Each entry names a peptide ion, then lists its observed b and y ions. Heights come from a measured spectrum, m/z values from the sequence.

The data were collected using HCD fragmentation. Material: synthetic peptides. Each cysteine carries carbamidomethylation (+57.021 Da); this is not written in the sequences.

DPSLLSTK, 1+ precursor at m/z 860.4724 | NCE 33
• 147.113|70 [y1]
• 213.087|70 [b2]
• 248.160|80 [y2]
• 300.119|340 [b3]
• 335.193|470 [y3]
• 413.203|300 [b4]
• 448.277|380 [y4]
• 526.287|400 [b5]
• 561.361|160 [y5]
• 613.319|150 [b6]
• 648.393|100 [y6]
• 714.367|30 [b7]
• 745.445|999 [y7]

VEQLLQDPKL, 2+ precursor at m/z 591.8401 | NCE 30
• 229.118|519 [b2]
• 260.197|90 [y2]
• 357.177|569 [b3]
• 357.250|999 [y3]
• 470.261|190 [b4]
• 472.277|150 [y4]
• 477.785|60 [y8^2]
• 600.335|250 [y5]
• 713.419|450 [y6]
• 826.503|410 [y7]
• 954.562|370 [y8]
• 1083.604|80 [y9]

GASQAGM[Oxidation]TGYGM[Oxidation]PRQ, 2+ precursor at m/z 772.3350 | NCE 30
• 129.066|220 [b2]
• 147.076|50 [y1]
• 216.098|589 [b3]
• 303.178|60 [y2]
• 344.156|210 [b4]
• 400.230|999 [y3]
• 415.194|250 [b5]
• 472.215|50 [b6]
• 547.266|130 [y4]
• 600.760|50 [y11^2]
• 604.287|649 [y5]
• 619.250|80 [b7]
• 664.790|80 [y12^2]
• 699.300|110 [b14^2]
• 708.306|150 [y13^2]
• 720.298|40 [b8]
• 767.350|290 [y6]
• 824.372|759 [y7]
• 925.420|739 [y8]
• 940.383|50 [b10]
• 1129.476|869 [y10]
• 1144.440|50 [b12]
• 1200.514|579 [y11]

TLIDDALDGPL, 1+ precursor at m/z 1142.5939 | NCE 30
• 215.139|999 [b2]
• 229.155|757 [y2]
• 286.176|400 [y3]
• 328.223|157 [b3]
• 401.203|228 [y4]
• 443.250|357 [b4]
• 514.287|442 [y5]
• 558.277|385 [b5]
• 629.314|842 [b6]
• 742.398|171 [b7]
• 914.447|157 [b9]

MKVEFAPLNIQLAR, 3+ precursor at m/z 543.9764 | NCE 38
• 175.119|350 [y1]
• 246.156|200 [y2]
• 260.143|110 [b2]
• 300.695|20 [y5^2]
• 353.683|30 [b6^2]
• 359.240|480 [y3]
• 402.210|70 [b7^2]
• 462.785|70 [y8^2]
• 487.299|999 [y4]
• 498.303|10 [y9^2]
• 600.383|549 [y5]
• 635.322|60 [b5]
• 706.359|509 [b6]
• 714.426|899 [y6]
• 803.412|40 [b7]
• 827.510|200 [y7]
• 916.496|70 [b8]
• 924.562|150 [y8]
• 995.600|10 [y9]
• 1030.539|60 [b9]

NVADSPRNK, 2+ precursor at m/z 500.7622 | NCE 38
• 147.113|230 [y1]
• 214.119|410 [b2]
• 261.156|40 [y2]
• 285.156|90 [b3]
• 301.174|60 [y5^2]
• 358.688|40 [y6^2]
• 394.206|70 [y7^2]
• 514.310|270 [y4]
• 601.342|899 [y5]
• 716.369|679 [y6]
• 787.406|999 [y7]
• 886.474|40 [y8]

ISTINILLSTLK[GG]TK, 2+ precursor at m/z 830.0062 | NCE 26
• 147.113|50 [y1]
• 201.123|30 [b2]
• 248.160|140 [y2]
• 302.171|90 [b3]
• 415.255|70 [b4]
• 490.298|140 [y3]
• 529.298|140 [b5]
• 603.382|110 [y4]
• 622.882|40 [y10^2]
• 642.382|230 [b6]
• 679.424|90 [y11^2]
• 704.430|170 [y5]
• 729.948|130 [y12^2]
• 755.466|160 [b7]
• 773.464|120 [y13^2]
• 791.462|669 [y6]
• 868.550|100 [b8]
• 904.546|619 [y7]
• 955.582|30 [b9]
• 1017.630|999 [y8]
• 1130.714|240 [y9]
• 1244.757|569 [y10]
• 1357.841|50 [y11]
• 1411.852|40 [b12]

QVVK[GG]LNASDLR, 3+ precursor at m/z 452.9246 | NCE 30
• 175.119|210 [y1]
• 228.134|150 [b2]
• 245.635|40 [y4^2]
• 281.153|20 [y5^2]
• 288.203|509 [y2]
• 327.203|40 [b3]
• 403.230|430 [y3]
• 490.262|999 [y4]
• 515.786|120 [y8^2]
• 561.299|859 [y5]
• 565.320|90 [y9^2]
• 569.341|50 [b4]
• 675.342|639 [y6]
• 788.426|270 [y7]

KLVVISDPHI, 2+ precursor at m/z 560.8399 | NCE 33
• 242.186|70 [b2]
• 269.161|210 [y2]
• 341.255|120 [b3]
• 366.214|999 [y3]
• 440.323|100 [b4]
• 481.241|10 [y4]
• 495.293|30 [b9^2]
• 553.407|70 [b5]
• 568.273|80 [y5]
• 640.439|10 [b6]
• 681.357|100 [y6]
• 755.466|270 [b7]
• 780.425|130 [y7]
• 852.519|20 [b8]
• 879.493|140 [y8]
• 992.578|50 [y9]

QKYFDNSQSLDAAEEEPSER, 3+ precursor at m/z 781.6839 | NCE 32
• 175.119|140 [y1]
• 244.627|90 [y4^2]
• 257.161|30 [b2]
• 391.194|50 [y3]
• 420.224|30 [b3]
• 442.201|20 [b7^2]
• 488.246|999 [y4]
• 549.746|20 [b9^2]
• 567.293|30 [b4]
• 617.289|500 [y5]
• 663.802|110 [b11^2]
• 682.320|80 [b5]
• 699.320|20 [b12^2]
• 746.332|639 [y6]
• 796.362|30 [b6]
• 799.360|20 [b14^2]
• 875.374|799 [y7]
• 883.394|30 [b7]
• 946.411|689 [y8]
• 1017.448|350 [y9]
• 1098.485|30 [b9]
• 1132.475|529 [y10]
• 1245.559|70 [y11]
• 1332.591|90 [y12]

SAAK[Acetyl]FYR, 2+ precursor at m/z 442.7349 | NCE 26
• 159.076|400 [b2]
• 175.119|80 [y1]
• 230.114|70 [b3]
• 328.182|120 [y4^2]
• 338.182|140 [y2]
• 363.700|270 [y5^2]
• 399.219|90 [y6^2]
• 400.219|40 [b4]
• 485.251|559 [y3]
• 655.356|410 [y4]
• 726.393|999 [y5]
• 797.430|50 [y6]

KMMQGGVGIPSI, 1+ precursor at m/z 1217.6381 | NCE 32
• 219.134|20 [y2]
• 316.187|200 [y3]
• 391.183|50 [b3]
• 519.242|70 [b4]
• 576.263|70 [b5]
• 633.285|80 [b6]
• 732.353|290 [b7]
• 789.375|320 [b8]
• 827.462|20 [y9]
• 902.459|999 [b9]
• 999.511|20 [b10]
• 1086.543|30 [b11]

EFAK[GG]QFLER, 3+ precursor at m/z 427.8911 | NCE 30
• 175.119|350 [y1]
• 209.126|30 [y3^2]
• 277.118|40 [b2]
• 282.661|40 [y4^2]
• 304.162|490 [y2]
• 417.246|949 [y3]
• 467.759|60 [y6^2]
• 503.277|30 [y7^2]
• 564.314|999 [y4]
• 576.812|10 [y8^2]
• 590.293|40 [b4]
• 692.373|350 [y5]
• 934.510|10 [y6]